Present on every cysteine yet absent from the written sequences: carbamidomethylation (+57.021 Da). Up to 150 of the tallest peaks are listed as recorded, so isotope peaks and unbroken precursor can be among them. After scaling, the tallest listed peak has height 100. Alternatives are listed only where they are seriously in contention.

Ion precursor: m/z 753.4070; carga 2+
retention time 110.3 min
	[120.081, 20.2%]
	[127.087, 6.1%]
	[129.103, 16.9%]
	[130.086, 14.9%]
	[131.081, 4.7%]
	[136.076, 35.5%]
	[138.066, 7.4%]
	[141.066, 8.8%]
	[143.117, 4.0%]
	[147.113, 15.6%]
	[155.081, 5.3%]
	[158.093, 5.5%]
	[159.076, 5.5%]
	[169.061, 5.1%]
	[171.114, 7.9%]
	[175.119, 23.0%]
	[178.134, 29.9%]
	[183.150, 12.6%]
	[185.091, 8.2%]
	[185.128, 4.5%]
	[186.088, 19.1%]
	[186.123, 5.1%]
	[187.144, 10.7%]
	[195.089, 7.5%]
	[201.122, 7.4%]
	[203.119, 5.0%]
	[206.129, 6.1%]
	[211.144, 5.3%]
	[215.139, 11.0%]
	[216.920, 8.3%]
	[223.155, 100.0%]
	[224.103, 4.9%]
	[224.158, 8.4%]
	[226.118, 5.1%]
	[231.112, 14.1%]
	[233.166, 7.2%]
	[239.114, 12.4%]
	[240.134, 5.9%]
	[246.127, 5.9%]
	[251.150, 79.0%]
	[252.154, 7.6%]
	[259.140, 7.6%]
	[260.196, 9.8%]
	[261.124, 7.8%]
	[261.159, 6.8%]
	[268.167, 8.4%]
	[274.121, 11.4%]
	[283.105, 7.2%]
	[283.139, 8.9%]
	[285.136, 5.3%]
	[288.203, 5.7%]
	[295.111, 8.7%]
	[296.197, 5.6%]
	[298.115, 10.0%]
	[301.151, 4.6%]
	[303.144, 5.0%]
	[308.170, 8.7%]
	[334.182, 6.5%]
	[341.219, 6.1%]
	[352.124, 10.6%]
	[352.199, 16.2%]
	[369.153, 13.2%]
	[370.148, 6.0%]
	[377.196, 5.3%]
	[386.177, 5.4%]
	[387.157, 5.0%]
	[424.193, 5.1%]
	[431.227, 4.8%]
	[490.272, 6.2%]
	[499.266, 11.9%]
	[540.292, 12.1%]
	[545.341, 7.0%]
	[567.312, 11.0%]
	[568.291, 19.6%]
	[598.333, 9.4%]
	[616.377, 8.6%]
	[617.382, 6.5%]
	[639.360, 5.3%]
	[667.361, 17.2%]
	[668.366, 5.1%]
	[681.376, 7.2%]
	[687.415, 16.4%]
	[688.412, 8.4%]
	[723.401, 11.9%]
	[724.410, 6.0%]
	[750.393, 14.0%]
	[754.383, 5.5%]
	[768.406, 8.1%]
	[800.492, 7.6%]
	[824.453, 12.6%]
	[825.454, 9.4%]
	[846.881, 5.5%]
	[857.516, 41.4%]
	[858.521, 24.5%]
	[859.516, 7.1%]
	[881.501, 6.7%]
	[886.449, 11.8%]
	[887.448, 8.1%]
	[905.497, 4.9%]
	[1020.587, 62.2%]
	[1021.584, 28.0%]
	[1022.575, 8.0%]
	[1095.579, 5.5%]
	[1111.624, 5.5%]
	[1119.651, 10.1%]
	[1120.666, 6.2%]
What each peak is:
imm(Y): 136.08
a2: 158.09
b2-NH3: 169.06
y1: 175.12
b2: 186.09
y2-NH3: 259.14
b3-NH3: 283.11
int. NSV-H2O: 283.14
int. NSV: 301.15
int. AGLV: 341.22
b4-H2O: 369.15
b4: 387.16
y5: 545.34
y6: 616.38
y6 iso1: 617.38
y7: 687.42
y7 iso1: 688.41
y8: 800.49
y9: 857.52
y9 iso1: 858.52
y10: 1020.59
y10 iso1: 1021.58
y11: 1119.65
Potential peptides:
* ANNSVYGLAAGLVTR, probability 0.99
Modifications: none
Molecular formula: C65H108N20O21
Precursor error: -0.2 ppm
Intensity explained: 29%
Bonds covered: 9 of 14
Species: Proteus mirabilis
Residues whose order the peaks leave open: A1-N2, N3-S4, G11-T14
Looks chimeric with: ITHFVSSMGTTGTITGVGSYLK/3 at m/z 753.06, with y1 147.11, b2 215.14, y2 260.20, b3 352.20, b4 499.27, y5 567.31, b5 598.33, y7 723.40, y8 824.45

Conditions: Species in the dataset: Candida albicans and Proteus mirabilis HI4320. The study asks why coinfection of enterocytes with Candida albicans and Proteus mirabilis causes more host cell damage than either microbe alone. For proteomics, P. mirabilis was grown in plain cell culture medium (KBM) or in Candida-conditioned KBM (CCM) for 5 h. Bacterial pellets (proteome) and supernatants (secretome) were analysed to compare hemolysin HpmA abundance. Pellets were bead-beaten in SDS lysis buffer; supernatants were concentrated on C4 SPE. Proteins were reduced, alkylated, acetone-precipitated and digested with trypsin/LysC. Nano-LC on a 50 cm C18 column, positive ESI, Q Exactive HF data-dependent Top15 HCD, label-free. Conditions of this sample: strain: HI4320; medium: KBM cell culture medium; treatment: none (unconditioned medium); time: 5 h. Proteins were digested with trypsin. Data were collected on Q Exactive HF.